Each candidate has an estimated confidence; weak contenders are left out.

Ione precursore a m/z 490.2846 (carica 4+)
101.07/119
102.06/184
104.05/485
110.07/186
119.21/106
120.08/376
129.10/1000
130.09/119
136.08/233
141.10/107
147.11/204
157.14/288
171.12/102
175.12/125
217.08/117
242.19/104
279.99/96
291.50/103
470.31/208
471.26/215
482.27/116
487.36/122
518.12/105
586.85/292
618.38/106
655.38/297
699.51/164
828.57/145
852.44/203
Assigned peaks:
147.11	y1 +K
487.36	y4 +KLV
699.51	y6 +LV
828.57	y7 +E
586.85	y10^2+ +SEQ
655.38	b7
129.10	y1-H2O
130.09	y1-NH3
470.31	y8-NH3^2+
157.14	a2
101.07	Q immonium
102.06	E immonium
104.05	M immonium
Top candidate: ALKVEGGMSEQELVKLVK
Est. probability: 90%
Next best: none close
Mods: none; Chemical formula: C86H152N22O27S; Calculated mass: 1957.0918 Da; Precursor mass error: +8.9 ppm; Share of listed intensity explained: 60%; Cleavages seen: 6 of 17; Organism: Acididesulfobacillus acetoxydans; Precursor neutral mass: 1957.109 Da; Residues the ladder does not order: A1-G7, S9-Q11, L13-V14, K15-V17

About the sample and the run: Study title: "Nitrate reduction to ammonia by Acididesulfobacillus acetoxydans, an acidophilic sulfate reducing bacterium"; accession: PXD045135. Organism(s): Acididesulfobacillus acetoxydans. Experimental condition: strain: DSM 29876; material: cells; medium: anoxic basal medium with glycerol and yeast extract; time: mid-exponential phase; treatment: sulfate as electron acceptor (20 mM sulfate). Peptides were produced with trypsin as the protease. Fragmentation: HCD; instrument: Orbitrap Exploris 480.